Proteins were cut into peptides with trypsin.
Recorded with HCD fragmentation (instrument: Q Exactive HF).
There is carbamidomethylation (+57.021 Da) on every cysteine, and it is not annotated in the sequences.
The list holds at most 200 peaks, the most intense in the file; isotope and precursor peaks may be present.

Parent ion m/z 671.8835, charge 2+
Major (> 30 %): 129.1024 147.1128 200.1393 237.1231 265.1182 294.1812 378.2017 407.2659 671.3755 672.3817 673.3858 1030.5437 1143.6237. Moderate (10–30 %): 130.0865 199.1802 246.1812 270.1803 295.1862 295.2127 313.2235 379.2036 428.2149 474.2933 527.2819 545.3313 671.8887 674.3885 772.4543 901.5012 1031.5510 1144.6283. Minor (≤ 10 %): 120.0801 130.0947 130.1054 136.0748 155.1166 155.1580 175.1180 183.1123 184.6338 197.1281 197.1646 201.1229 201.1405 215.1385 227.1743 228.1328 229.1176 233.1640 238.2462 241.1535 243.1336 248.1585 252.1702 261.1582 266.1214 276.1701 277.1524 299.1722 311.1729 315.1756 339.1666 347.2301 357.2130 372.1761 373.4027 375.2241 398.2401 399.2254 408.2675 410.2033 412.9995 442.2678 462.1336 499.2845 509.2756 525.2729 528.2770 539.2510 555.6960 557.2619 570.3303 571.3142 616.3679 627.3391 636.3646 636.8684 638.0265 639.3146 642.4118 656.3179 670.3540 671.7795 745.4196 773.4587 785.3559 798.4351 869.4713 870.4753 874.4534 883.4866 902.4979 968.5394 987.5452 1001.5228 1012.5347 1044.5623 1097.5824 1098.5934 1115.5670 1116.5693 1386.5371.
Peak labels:
y1	147.11
y2	246.18
y3	375.22
y4	474.29
y5	545.33
y6	616.37
y8	772.45
y9	901.50
y10	1030.54
y11	1143.62
y12++	636.36
b2	200.14
b3	313.22
b4	442.27
b5	571.31
b8	798.44
b9	869.47
b10	968.54
b11	1097.58
y1-H2O	129.10
y1-NH3	130.09
y3-H2O	357.21
y9-H2O	883.49
y10-H2O	1012.53
b2-NH3	183.11
b3-H2O	295.21
internal-VGA	228.13
internal-VGAA	299.17
internal-LEE	372.18
internal-AVEV	399.23
y1-H2O 13C	130.11
b2 13C	201.14
y12++ 13C	636.87
y8 13C	773.46
b9 13C	870.48
y9 13C	902.50
y10 13C	1031.55
b11 13C	1098.59
y11 13C	1144.63
Shortlist:
1. AKLEEVGAAVEVK: 0.99
Chemical formula: C59H103N15O20
Error: +1.5 ppm
Explained intensity: 39%
Bonds covered: 11 of 12
Observed mass: 1341.752 Da